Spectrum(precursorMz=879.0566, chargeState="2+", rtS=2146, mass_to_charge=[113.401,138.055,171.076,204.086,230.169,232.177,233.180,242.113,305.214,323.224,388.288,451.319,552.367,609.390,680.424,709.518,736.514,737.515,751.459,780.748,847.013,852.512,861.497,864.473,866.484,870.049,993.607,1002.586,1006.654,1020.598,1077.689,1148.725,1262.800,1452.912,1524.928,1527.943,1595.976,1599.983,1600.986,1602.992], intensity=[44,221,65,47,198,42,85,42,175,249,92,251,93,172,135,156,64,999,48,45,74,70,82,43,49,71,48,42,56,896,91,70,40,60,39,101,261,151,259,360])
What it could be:
1) [TMTpro]-K[TMTpro]PATAAGTK[TMTpro] [confident]
PTMs: a TMTpro tag on the N-terminus, a TMTpro tag on K1 and a TMTpro tag on K9 | Formula: C60[13C]21H140N14[15N]6O21 | Calculated monoisotopic mass: 1756.1029 Da | Mass error: -2.4 ppm | Protein match: Histone H1.3 (H1-3, P16402) | Location: 161-169
Peak assignments:
- tag ion, 305.214
- y_1, 451.319
- y_2, 552.367
- y_3, 609.390
- y_4, 680.424
- a_1, 709.518
- b_1, 737.515
- y_5, 751.459
- y_6, 852.512
- parent-H2O++, 870.049
- y_8-H2O, 1002.586
- b_4, 1006.654
- y_8, 1020.598
- b_5, 1077.689
- b_6, 1148.725

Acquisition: The sample is from Homo sapiens. Digestion enzyme: trypsin. Acquisition details: instrument Orbitrap Exploris 480, fragmentation HCD.